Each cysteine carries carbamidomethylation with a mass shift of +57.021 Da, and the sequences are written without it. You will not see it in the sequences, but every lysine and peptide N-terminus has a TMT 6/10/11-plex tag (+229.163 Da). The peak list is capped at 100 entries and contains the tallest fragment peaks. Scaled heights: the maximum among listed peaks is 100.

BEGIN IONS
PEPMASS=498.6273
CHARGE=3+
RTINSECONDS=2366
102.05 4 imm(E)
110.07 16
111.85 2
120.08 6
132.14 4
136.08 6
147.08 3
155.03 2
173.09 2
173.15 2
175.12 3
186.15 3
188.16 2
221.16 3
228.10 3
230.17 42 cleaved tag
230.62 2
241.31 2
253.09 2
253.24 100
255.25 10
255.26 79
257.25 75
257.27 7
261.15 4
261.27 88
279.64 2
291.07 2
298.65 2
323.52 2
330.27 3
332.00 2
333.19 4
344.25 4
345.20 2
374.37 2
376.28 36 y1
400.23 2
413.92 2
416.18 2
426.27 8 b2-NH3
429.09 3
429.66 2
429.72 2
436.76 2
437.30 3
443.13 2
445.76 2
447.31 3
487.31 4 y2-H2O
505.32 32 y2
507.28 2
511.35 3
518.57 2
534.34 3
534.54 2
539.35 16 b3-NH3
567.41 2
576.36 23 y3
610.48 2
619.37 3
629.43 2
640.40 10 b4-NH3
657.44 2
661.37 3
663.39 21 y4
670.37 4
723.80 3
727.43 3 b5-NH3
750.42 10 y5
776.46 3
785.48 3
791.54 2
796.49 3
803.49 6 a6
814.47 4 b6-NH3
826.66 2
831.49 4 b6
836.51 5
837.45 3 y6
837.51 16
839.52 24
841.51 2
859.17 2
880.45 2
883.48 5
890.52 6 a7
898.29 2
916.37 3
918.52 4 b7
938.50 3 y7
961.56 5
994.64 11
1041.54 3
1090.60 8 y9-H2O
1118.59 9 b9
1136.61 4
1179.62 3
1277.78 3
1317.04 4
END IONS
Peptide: RGLTSSSAEK [almost certain]
Monoisotopic mass: 1492.8615 Da | Explained intensity: 30% | Bond coverage: 7 of 9 | Source protein: Uncharacterized protein (MGAL_10B031804, A0A8B6GH04) | Observed mass: 1492.860 Da

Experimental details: The sample was sourced from Mytilus galloprovincialis. Conditions of this sample: run type: fraction series; material: gills; mixed conditions: control, solvent control (acetone) and TDCPP 10 µg/L at 7 and 28 days; extract: high pH reversed-phase peptide fraction; fraction: fraction 5. The enzyme used for digestion was trypsin. Source instrument: LTQ Orbitrap Elite.